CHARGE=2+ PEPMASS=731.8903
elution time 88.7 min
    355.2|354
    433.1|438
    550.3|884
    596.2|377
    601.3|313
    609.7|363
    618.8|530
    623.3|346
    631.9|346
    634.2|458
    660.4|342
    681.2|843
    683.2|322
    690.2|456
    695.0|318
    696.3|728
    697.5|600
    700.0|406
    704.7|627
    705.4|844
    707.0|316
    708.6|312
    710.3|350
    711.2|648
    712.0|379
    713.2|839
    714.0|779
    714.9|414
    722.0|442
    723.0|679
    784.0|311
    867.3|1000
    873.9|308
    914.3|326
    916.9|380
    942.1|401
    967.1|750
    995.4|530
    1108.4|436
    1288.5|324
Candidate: LLQLQSVMDM[Oxidation]IR, probable, 85% / LLQLQSVM[Oxidation]DMIR, unlikely, 15%
PTMs: oxidation on M10
Molecular formula: C62H111N17O19S2
Mass error: -1.6 ppm
Share of listed intensity explained: 30%
Bonds covered: 7 of 11
Observed mass: 1461.766 Da
Fragment annotation under the best match:
mz,ion
355.2,b3
550.3,y4
596.2,b5
618.8,y10^2
681.2,y5
723.0,parent-H2O^2
867.3,y7
995.4,y8
1108.4,y9
1288.5,b11

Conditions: The sample comes from Pieris rapae rapae. Sample conditions: health: wild-caught adult male. The enzyme used for digestion was trypsin. MS/MS on Orbitrap Fusion Lumos, fragmentation by CID. MS2 resolution: low (0.5 m/z tolerance).